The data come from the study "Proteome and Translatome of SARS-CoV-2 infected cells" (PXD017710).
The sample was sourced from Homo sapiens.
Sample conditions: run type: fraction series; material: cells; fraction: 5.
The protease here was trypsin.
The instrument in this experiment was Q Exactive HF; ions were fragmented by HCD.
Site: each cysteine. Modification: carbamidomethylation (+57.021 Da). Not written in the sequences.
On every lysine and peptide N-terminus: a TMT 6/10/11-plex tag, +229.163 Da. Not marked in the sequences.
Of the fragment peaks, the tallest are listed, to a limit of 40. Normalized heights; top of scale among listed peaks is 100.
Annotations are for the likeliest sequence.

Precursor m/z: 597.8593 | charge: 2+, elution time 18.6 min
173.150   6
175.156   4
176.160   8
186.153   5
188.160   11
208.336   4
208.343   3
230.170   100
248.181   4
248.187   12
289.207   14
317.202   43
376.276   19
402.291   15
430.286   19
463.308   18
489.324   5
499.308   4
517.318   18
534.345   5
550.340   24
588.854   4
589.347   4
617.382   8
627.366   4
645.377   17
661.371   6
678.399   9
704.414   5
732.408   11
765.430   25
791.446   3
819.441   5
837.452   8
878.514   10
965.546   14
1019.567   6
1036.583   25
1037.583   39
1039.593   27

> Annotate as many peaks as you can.
mz,ion
376.276,y1 +K
463.308,y2 +S
550.340,y3 +S
678.399,y4 +Q
765.430,y5 +S
878.514,y6 +L
317.202,b1 +S
430.286,b2 +L
517.318,b3 +S
645.377,b4 +Q
732.408,b5 +S
819.441,b6 +S
661.371,y4-17
499.308,b3-18
627.366,b4-18
289.207,a1
402.291,a2
489.324,a3
617.382,a4
704.414,a5
791.446,a6
588.854,precursor-18^2+
589.347,precursor-17^2+
230.170,intact tag

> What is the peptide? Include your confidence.
* SLSQSSK	99%

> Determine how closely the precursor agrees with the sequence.
Error +1.6 ppm vs. calculated m/z 597.8583.